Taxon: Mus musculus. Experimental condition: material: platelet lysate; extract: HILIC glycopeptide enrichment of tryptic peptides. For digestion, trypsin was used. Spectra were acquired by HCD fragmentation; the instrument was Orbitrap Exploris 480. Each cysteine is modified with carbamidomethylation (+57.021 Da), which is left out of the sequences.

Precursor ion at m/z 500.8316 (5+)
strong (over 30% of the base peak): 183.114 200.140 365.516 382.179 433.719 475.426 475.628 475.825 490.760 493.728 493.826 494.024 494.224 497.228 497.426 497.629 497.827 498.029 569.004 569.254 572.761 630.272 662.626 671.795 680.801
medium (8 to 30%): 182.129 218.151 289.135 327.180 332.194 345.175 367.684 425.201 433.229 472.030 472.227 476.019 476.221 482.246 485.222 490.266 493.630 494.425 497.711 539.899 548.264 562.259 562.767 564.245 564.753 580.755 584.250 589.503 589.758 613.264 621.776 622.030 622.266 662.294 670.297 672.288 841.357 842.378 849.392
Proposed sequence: QVCKPRNPCTDGTHDCNKNAK - 99%
Elemental formula: C98H162N36O35S3; Monoisotopic mass: 2499.1165 Da; Mass error: +2.0 ppm; Matched intensity: 57%; Bond coverage: 11 of 20; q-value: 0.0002; Protein's organism: Mus musculus; Precursor neutral mass: 2499.122 Da
Explained peaks:
- 200.140: a2
- 218.151: y2
- 289.135: CK internal
- 332.194: y3
- 367.684: y6^2+
- 382.179: y10^3+
- 425.201: y7^2+
- 433.229: b7-H2O^2+
- 433.719: b7-NH3^2+
- 482.246: b8-NH3^2+
- 485.222: y8-NH3^2+
- 490.760: b8^2+
- 493.728: y8^2+
- 497.228: prec-H2O^5+
- 497.426: prec-NH3^5+
- 497.629: prec-NH3^5+ iso1
- 497.827: prec-NH3^5+ iso2
- 498.029: prec-NH3^5+ iso3
- 539.899: y14^3+
- 562.259: b9-NH3^2+
- 564.245: y10-NH3^2+
- 572.761: y10^2+
- 630.272: y11^2+
- 662.294: y17^3+
- 662.626: y17^3+ iso1
- 670.297: b11-NH3^2+
- 671.795: y12-H2O^2+
- 672.288: y12-NH3^2+
- 680.801: y12^2+
- 849.392: y7